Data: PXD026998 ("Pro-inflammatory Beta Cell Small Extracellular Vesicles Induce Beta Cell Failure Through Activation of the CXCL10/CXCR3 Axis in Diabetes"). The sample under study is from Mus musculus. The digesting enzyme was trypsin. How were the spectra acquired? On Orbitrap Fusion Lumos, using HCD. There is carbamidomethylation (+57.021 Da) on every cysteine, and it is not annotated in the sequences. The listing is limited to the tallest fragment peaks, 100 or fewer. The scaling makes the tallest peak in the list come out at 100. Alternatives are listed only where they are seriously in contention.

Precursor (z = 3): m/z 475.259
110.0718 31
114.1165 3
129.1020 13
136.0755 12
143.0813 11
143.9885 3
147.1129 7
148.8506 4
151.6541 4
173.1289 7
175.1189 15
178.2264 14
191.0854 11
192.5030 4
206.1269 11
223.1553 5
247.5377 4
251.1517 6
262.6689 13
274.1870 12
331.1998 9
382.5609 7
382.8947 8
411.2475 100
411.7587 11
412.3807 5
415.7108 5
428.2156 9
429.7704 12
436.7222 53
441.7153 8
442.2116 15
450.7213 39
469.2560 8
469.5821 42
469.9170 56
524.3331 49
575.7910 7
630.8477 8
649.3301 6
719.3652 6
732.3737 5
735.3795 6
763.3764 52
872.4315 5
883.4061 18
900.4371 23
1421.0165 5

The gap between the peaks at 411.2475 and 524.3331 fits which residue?
With a residue mass of 113.0841, leucine or isoleucine (L/I) matches the gap of 113.0856.

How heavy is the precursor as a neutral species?
Taking the proton mass 1.00728 off the m/z and then multiplying by 3 gives 1422.755 Da.

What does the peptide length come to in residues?
Residues: 11.

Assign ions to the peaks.
110.0718 imm H | 136.0755 imm Y | 175.1189 y1 | 206.1269 y3^2+ | 223.1553 internal-HI-CO | 251.1517 internal-HI | 262.6689 y4^2+ | 274.1870 y2 | 331.1998 y5^2+ | 382.5609 y9^3+ | 382.8947 y9^3+ isotope | 411.2475 y3 | 441.7153 b7-H2O^2+ | 442.2116 b7-NH3^2+ | 450.7213 b7^2+ | 469.2560 precursor-H2O^3+ | 469.5821 precursor-NH3^3+ | 469.9170 precursor-NH3^3+ isotope | 524.3331 y4 | 575.7910 b9^2+ | 630.8477 y10^2+ | 649.3301 b5 | 735.3795 a6 | 763.3764 b6 | 883.4061 b7-NH3 | 900.4371 b7

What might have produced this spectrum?
1) YDRITNHIHVR (confidence 0.99)